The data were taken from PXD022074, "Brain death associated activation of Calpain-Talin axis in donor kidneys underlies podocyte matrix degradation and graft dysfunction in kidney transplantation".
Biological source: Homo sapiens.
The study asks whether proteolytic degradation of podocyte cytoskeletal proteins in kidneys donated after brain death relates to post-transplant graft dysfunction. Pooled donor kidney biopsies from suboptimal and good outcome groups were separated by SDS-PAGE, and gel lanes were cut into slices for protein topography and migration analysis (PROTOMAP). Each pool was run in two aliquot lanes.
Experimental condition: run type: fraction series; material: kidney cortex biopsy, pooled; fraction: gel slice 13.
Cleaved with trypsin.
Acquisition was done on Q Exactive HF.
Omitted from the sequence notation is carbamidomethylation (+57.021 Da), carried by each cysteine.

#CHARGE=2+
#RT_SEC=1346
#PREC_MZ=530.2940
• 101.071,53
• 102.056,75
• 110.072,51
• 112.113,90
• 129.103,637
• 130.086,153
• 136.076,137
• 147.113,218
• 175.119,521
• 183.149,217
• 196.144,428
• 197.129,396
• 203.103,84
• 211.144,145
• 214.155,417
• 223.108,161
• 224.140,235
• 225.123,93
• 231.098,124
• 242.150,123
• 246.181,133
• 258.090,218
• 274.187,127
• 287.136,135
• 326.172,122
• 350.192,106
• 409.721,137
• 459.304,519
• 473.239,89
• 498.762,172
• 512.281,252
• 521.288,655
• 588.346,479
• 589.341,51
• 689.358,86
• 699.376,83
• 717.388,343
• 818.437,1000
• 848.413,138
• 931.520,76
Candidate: QLTEEGKVR
Certainty: 99%
Modified residues: none
Molecular formula: C44H78N14O16
Theoretical neutral mass: 1058.5720 Da
Matched intensity: 58%
Observed mass: 1058.573 Da
Stretches of unproven order: G6-K7
Fragment ions: a1 at 101.071, E immonium at 102.056, y1 at 175.119, int(TE-CO) at 203.103, a2 at 214.155, b2-H2O at 224.140, b2-NH3 at 225.123, int(TE) at 231.098, b2 at 242.150, y2 at 274.187, b3-NH3 at 326.172, y6-H2O 2+ at 350.192, y7 2+ at 409.721, y4 at 459.304, p-H2O 2+ at 521.288, y5 at 588.346, y6-H2O at 699.376, y6 at 717.388, y7 at 818.437, y8 at 931.520